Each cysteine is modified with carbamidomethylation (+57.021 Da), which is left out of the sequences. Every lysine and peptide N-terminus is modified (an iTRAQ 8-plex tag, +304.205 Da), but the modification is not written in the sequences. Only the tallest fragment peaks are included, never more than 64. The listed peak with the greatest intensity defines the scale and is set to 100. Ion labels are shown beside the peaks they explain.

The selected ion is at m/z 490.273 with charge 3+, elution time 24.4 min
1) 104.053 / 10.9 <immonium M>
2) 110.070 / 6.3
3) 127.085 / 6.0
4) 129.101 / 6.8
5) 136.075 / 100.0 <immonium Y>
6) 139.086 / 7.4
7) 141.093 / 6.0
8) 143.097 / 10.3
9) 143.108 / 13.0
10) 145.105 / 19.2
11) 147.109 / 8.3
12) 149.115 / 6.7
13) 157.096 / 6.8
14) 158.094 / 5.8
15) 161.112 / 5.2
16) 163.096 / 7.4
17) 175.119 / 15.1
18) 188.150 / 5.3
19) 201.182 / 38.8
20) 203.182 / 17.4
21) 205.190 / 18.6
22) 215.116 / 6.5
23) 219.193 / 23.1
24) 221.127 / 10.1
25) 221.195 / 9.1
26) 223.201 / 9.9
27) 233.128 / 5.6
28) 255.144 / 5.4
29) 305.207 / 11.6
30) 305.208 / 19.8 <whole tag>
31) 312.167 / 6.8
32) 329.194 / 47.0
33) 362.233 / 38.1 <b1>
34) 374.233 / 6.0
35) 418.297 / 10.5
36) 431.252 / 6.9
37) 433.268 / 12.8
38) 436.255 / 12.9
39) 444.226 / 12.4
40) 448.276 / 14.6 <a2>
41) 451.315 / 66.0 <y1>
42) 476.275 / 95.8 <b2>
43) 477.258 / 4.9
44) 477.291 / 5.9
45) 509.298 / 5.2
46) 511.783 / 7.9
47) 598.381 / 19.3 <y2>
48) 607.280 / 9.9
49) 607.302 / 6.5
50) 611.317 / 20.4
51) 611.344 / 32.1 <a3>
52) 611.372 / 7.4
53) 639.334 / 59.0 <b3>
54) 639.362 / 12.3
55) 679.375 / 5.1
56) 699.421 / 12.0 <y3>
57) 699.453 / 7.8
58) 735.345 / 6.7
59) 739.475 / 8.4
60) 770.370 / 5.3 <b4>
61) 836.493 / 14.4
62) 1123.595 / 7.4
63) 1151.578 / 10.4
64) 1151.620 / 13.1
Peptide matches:
#1 GNYMTFK [99%]
Molecular formula: C53[13C]14H105N15[15N]2O17S | Calculated monoisotopic mass: 1467.8005 Da | Bonds covered: 6 of 6 | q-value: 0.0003 | Order taken from the database: none

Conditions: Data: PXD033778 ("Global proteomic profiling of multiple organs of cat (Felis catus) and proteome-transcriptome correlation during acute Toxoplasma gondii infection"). The sample was obtained from Felis catus. Sample conditions: time: 7 days post-infection. Digested with trypsin. The instrument in this experiment was TripleTOF 5600.